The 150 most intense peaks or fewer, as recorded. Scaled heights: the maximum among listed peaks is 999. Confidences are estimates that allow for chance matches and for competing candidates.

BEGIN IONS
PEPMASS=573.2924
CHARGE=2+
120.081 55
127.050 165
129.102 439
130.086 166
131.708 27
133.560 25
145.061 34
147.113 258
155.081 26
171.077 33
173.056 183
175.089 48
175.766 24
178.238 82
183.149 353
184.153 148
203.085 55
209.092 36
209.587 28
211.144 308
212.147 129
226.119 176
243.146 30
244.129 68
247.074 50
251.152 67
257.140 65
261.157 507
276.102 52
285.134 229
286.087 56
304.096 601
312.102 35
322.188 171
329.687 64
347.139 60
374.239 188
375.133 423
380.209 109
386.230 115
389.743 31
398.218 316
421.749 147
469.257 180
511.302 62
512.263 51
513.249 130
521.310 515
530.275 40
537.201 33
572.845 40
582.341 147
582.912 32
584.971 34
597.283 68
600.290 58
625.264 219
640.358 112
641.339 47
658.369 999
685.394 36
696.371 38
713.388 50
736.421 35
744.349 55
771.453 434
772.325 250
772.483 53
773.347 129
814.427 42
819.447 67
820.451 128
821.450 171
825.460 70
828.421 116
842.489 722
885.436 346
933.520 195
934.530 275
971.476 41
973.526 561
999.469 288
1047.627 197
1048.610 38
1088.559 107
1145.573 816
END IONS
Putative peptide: GDMALHFLNK 0.99
Calculated monoisotopic mass: 1144.5699 Da
Error: +0.3 ppm
Share of listed intensity explained: 68%
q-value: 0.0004
Precursor neutral mass: 1144.570 Da
Specificity: one end was not made by the enzyme
Residues whose order the peaks leave open: none
What each peak is:
  147.113 y(1)
  261.157 y(2)
  374.239 y(3)
  521.310 y(4)
  658.369 y(5)
  329.687 y(5)++
  771.453 y(6)
  386.230 y(6)++
  842.489 y(7)
  421.749 y(7)++
  973.526 y(8)
  1088.559 y(9)
  173.056 b(2)
  304.096 b(3)
  375.133 b(4)
  885.436 b(8)
  999.469 b(9)
  129.102 y(1)-H2O
  130.086 y(1)-NH3
  243.146 y(2)-H2O
  244.129 y(2)-NH3
  641.339 y(5)-NH3
  825.460 y(7)-NH3
  286.087 b(3)-H2O
  145.061 a(2)
  276.102 a(3)
  347.139 a(4)
  971.476 a(9)
  1145.573 precursor
  175.089 int. MA-CO
  203.085 int. MA
  247.074 int. DM
  251.152 int. LH
  257.140 int. HF-CO
  285.134 int. HF
  322.188 int. ALH
  398.218 int. LHF
  469.257 int. ALHF
  511.302 int. LHFL
  512.263 int. HFLN
  120.081 immonium F

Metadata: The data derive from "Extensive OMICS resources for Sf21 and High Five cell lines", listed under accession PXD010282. Species listed for the study: Spodoptera frugiperda and Trichoplusia ni. The sample: strain: High Five; material: cells; extract: tryptic peptides, high pH reversed-phase prefractionated; method: MaxQuant Andromeda peak list, HCD FTMS. Enzymatic digestion was performed using trypsin. Fragment peaks have been charge-reduced to 1+ wherever their charge could be determined.